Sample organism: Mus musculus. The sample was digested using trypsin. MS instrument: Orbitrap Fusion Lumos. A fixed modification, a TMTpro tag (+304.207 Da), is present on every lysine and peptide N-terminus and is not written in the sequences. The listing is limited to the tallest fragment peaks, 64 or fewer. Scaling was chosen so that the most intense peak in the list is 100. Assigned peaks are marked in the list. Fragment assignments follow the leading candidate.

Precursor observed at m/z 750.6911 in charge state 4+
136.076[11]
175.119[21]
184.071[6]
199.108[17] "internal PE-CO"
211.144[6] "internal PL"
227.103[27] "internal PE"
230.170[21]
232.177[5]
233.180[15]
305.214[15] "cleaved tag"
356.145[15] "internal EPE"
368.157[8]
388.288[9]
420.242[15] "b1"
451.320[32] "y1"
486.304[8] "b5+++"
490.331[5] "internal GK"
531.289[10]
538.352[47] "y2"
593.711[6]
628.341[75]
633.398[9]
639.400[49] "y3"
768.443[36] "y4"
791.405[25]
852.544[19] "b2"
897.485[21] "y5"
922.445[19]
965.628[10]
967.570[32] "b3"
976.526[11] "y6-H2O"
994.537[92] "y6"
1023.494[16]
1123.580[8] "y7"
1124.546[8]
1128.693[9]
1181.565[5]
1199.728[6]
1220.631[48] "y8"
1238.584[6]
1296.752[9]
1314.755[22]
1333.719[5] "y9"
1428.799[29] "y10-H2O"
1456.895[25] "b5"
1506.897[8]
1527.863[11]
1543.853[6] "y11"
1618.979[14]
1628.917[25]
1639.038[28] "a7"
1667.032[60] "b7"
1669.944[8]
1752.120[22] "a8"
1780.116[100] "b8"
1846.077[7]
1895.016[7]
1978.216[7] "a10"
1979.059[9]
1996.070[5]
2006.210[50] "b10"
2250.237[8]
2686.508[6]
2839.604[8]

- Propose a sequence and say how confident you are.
  * DKDGKPLLPEPEETSK | 99%

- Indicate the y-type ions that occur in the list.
  y1, y2, y3, y4, y5, y6, y7, y8, y9 and y11.

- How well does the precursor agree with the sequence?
  Taking 750.6906 as the calculated m/z, the error equals +0.7 ppm.